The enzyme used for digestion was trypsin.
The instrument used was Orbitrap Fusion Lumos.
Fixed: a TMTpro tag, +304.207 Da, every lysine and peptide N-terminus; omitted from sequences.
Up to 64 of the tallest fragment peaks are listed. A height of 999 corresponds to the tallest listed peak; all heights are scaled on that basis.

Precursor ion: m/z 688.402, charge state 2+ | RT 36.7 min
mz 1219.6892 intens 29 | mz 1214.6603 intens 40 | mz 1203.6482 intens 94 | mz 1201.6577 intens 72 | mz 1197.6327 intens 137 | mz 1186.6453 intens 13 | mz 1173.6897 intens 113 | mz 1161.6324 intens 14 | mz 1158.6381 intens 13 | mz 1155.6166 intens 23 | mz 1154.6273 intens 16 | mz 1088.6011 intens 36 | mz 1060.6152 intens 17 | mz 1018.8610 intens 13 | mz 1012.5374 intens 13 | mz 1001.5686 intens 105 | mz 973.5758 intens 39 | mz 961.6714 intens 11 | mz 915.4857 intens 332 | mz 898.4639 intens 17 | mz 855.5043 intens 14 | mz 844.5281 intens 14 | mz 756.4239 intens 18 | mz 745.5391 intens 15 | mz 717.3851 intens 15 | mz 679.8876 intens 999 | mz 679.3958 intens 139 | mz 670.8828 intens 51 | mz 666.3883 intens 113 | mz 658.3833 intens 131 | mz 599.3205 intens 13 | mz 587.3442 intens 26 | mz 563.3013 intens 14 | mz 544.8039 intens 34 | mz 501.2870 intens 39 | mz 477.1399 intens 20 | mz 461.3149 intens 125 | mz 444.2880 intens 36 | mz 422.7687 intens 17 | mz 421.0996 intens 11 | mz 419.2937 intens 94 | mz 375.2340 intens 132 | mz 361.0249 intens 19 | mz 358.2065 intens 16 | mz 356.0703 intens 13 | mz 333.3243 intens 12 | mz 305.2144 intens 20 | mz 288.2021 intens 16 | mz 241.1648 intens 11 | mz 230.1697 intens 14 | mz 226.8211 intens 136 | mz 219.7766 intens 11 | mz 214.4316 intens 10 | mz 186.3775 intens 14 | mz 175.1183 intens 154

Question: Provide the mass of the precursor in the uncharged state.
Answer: M = (m/z − 1.00728) × 2 = 1374.789 Da.

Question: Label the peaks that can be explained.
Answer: y1 = 175.1183 | y2 = 288.2021 | y3 = 375.2340 | y7 = 717.3851 | y9 = 915.4857 | b1 = 461.3149 | b7 = 1001.5686 | b7++ = 501.2870 | b8 = 1088.6011 | b8++ = 544.8039 | y3-NH3 = 358.2065 | y9-NH3 = 898.4639 | b5-NH3 = 756.4239 | b6-NH3 = 855.5043 | a7 = 973.5758 | precursor-H2O++ = 679.3958 | precursor-NH3++ = 679.8876 | cleaved tag = 305.2144

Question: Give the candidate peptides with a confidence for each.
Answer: RPTGGVESLR [0.95]